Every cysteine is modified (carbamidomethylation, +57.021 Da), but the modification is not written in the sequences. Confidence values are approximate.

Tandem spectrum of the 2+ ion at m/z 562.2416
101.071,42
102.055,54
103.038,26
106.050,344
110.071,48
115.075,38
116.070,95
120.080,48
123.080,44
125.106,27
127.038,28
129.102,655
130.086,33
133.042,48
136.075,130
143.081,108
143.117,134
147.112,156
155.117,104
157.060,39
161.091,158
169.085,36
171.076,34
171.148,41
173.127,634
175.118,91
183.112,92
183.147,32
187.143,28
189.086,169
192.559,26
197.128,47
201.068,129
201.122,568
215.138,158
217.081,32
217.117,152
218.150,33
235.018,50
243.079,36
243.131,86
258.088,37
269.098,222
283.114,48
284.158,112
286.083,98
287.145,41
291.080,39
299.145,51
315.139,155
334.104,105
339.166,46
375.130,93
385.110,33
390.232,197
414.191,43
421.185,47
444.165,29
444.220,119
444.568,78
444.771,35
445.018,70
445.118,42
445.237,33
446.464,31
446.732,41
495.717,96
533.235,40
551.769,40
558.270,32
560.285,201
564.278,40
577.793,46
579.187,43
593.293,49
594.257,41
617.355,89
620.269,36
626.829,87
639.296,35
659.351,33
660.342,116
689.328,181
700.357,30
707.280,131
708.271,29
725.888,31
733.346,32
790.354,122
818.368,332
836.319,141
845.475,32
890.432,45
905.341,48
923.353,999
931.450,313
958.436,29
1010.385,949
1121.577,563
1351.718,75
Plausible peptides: not identified

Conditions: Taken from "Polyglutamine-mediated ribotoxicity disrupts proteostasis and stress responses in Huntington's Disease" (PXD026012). Species in the dataset: Homo sapiens and Mus musculus. Conditions of this sample: method: HCD, Orbitrap MS/MS peak list (MaxQuant). enzyme=trypsin. Charge deconvolution was applied to those fragments whose charge was readable.